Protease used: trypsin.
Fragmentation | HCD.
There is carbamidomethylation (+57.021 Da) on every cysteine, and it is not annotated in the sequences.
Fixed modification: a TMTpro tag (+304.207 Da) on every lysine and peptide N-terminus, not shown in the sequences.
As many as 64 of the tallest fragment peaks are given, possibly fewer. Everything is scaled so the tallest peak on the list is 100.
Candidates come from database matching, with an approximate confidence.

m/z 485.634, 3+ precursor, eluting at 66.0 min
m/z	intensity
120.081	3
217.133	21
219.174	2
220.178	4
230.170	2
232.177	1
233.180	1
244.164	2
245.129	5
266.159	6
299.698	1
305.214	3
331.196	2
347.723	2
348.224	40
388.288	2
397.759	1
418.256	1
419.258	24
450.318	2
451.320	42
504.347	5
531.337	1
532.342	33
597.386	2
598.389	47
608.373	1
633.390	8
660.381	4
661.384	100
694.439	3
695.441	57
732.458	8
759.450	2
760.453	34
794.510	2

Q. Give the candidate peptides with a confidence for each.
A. {"NIEVPFK": "99%"}

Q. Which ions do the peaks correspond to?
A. {"120.08": "immonium F", "217.13": "int. PF-CO", "245.13": "int. PF", "299.70": "y2 2+", "305.21": "tag ion", "348.22": "y3 2+", "397.76": "y4 2+", "419.26": "b1", "451.32": "y1", "504.35": "a2", "532.34": "b2", "598.39": "y2", "633.39": "a3", "661.38": "b3", "695.44": "y3", "732.46": "a4", "760.45": "b4", "794.51": "y4"}

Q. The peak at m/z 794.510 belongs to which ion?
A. m/z 794.510 is identified as y4, representing the last 4 residues (VPFK), charge 1+.

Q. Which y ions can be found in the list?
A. y1, y2, y3 and y4.